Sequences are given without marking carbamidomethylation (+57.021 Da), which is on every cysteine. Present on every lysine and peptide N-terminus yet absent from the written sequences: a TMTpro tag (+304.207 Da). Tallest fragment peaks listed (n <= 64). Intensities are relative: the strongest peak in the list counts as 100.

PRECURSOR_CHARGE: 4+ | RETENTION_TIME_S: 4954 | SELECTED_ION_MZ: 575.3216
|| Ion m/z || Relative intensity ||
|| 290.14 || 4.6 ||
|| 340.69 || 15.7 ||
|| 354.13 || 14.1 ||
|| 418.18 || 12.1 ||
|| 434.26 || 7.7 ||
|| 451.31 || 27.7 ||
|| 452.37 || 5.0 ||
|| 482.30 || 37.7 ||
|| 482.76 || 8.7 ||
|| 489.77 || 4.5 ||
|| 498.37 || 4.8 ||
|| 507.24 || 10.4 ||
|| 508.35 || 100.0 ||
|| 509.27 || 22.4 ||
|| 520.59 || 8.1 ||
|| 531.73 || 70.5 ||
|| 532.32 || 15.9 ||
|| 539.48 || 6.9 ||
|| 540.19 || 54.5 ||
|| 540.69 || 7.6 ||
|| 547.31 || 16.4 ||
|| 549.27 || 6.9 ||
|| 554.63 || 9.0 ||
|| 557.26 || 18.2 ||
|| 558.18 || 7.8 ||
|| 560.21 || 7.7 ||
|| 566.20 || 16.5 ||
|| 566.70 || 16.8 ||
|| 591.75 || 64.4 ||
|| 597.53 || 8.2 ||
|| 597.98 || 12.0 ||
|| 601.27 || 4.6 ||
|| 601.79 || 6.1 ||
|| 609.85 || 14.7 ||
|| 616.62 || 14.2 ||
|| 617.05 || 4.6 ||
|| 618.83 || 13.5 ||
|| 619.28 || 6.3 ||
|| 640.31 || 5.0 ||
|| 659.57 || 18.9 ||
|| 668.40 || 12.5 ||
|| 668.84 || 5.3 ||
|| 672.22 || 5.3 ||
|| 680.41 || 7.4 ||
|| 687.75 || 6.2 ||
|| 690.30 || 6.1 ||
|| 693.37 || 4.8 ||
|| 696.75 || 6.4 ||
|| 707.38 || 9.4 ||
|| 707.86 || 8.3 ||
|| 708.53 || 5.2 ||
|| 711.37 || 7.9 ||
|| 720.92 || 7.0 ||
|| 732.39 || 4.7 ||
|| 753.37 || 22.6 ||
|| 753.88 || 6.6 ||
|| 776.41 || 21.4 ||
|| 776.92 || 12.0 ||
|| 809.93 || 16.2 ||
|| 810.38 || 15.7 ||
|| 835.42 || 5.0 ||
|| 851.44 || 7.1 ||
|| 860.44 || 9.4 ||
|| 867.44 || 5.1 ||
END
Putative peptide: ELCQQVTNDLLTAGK (99%)
Formula: C86[13C]14H170N22[15N]4O32S
Error: +1.2 ppm
Matched intensity: 45%
Bonds covered: 10 of 14
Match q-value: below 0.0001
From protein: RNA helicase (KY5_5274c, A0A291QFB0)
Neutral mass: 2297.257 Da
Peak assignments:
- 340.69: y4(2+)
- 451.31: y1
- 452.37: y1 13C
- 482.30: b5(2+)
- 508.35: y2
- 509.27: y2 13C
- 531.73: b6(2+)
- 547.31: b2
- 618.83: y9(2+)
- 668.40: y10(2+)
- 680.41: y4
- 707.38: b3
- 732.39: y11(2+)
- 753.37: b10(2+)
- 776.41: y5-17
- 809.93: b11(2+)
- 835.42: b4
- 860.44: b12(2+)

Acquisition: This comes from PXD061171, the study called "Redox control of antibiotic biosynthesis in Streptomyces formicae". This sample is of Streptomyces formicae origin. Sample conditions: material: whole-cell biomass; medium: SFM agar; time: 5 days growth. The digesting enzyme was trypsin. Acquisition: CID on Orbitrap Eclipse. Fragment tolerance: 0.5 m/z.